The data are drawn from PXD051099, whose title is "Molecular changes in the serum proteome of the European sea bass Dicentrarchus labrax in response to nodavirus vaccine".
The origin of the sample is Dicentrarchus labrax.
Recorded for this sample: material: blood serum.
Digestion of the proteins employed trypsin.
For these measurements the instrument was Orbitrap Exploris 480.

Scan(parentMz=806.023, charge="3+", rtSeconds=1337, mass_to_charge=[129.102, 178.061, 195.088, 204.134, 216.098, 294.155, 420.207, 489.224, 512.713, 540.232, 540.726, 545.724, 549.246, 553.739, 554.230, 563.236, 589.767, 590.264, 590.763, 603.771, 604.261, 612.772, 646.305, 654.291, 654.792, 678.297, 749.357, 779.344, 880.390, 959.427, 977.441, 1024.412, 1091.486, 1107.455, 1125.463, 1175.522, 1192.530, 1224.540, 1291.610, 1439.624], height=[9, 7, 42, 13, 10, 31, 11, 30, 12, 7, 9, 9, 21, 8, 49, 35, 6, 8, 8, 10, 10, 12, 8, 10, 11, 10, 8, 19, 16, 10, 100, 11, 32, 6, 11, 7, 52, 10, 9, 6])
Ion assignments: 204.134 y2, 420.207 y4, 549.246 y5, 678.297 y6, 779.344 y7, 880.390 y8, 977.441 y9, 489.224 y9++, 1091.486 y10, 1192.530 y11, 1291.610 y12, 646.305 y12++, 195.088 b2, 294.155 b3, 749.357 b7, 1024.412 b9, 512.713 b9++, 1125.463 b10, 563.236 b10++, 1224.540 b11, 612.772 b11++, 1439.624 b13, 129.102 y1-H2O, 959.427 y9-H2O, 1175.522 y11-NH3, 1107.455 b10-H2O, 554.230 b10-H2O++, 603.771 b11-H2O++, 604.261 b11-NH3++, 654.291 b12-H2O++, 216.098 int TN, 654.792 b12-H2O++ 13C
Sequence: GHVKPDDC[Carbamidomethyl]N[Deamidated]TVTNPTTEESEGK
Confidence in the match: secure, 98%
PTMs: carbamidomethylation on C8 and deamidation on N9 | Calculated monoisotopic mass: 2415.0496 Da | Explained intensity: 91% | Bond coverage: 14 of 21 | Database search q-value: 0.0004 | Organism: Dicentrarchus labrax | Observed mass: 2415.047 Da | Residues whose order the peaks leave open: G1-H2, K4-D7, C8-N9, S19-E20, G21-K22